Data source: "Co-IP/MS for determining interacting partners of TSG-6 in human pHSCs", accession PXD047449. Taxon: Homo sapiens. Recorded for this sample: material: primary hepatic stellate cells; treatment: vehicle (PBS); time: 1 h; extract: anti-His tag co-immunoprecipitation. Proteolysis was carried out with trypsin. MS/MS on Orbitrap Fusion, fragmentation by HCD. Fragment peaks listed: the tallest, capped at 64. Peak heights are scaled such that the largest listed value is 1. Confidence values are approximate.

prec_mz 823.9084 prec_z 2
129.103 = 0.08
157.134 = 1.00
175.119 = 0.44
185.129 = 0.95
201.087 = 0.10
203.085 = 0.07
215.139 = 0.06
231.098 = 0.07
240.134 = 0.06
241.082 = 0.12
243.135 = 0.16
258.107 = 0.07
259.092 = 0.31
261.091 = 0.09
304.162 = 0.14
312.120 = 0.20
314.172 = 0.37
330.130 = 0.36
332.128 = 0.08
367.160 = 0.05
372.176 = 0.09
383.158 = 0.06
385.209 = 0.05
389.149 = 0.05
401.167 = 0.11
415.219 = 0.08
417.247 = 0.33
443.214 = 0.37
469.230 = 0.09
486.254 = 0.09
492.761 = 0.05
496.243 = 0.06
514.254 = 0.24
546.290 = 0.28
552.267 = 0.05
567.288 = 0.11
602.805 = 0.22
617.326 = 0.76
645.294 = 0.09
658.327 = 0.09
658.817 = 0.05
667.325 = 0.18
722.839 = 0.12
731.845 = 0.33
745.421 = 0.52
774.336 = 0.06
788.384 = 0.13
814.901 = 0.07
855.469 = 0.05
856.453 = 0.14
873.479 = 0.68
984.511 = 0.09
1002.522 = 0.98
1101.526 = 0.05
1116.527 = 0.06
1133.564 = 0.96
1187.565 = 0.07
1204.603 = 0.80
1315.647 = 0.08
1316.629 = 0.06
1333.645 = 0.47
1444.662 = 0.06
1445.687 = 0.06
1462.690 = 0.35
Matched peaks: y1 +R = 175.119, y2 +E = 304.162, y3 +L = 417.247, y4 +E = 546.290, y5 +A = 617.326, y6 +K = 745.421, y7 +Q = 873.479, y8 +E = 1002.522, y9 +M = 1133.564, y9(2+) = 567.288, y10 +A = 1204.603, y10(2+) = 602.805, y11 +E = 1333.645, y11(2+) = 667.325, y12 +E = 1462.690, y12(2+) = 731.845, y13(2+) +L = 788.384, b2 +AL = 185.129, b3 +E = 314.172, b4 +E = 443.214, b5 +A = 514.254, b6 +M = 645.294, b7 +E = 774.336, b10 +QKA = 1101.526, y7-H2O = 855.469, y7-NH3 = 856.453, y8-H2O = 984.511, y8-H2O(2+) = 492.761, y10-NH3 = 1187.565, y11-NH3 = 1316.629, y11-H2O(2+) = 658.327, y11-NH3(2+) = 658.817, y12-H2O(2+) = 722.839, b5-H2O = 496.243, a2 = 157.134, a4 = 415.219, a5 = 486.254, parent-H2O(2+) = 814.901, internal EA = 201.087, internal AM = 203.085, internal LE-CO = 215.139, internal EE-CO = 231.098, internal EE-H2O = 241.082, internal LE = 243.135, internal EQ = 258.107, internal EE = 259.092, internal ME = 261.091, internal EEA-H2O = 312.120, internal EEA = 330.130, internal EAM = 332.128, internal LEE = 372.176, internal MEQ = 389.149
Potential peptides:
#1 ALEEAMEQKAELER	0.99
Mods: none | Formula: C68H115N19O26S | Monoisotopic mass: 1645.7981 Da | Matched intensity: 94% | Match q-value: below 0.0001 | Protein's organism: Homo sapiens | Measured neutral mass: 1645.802 Da | Order not shown by the fragments: none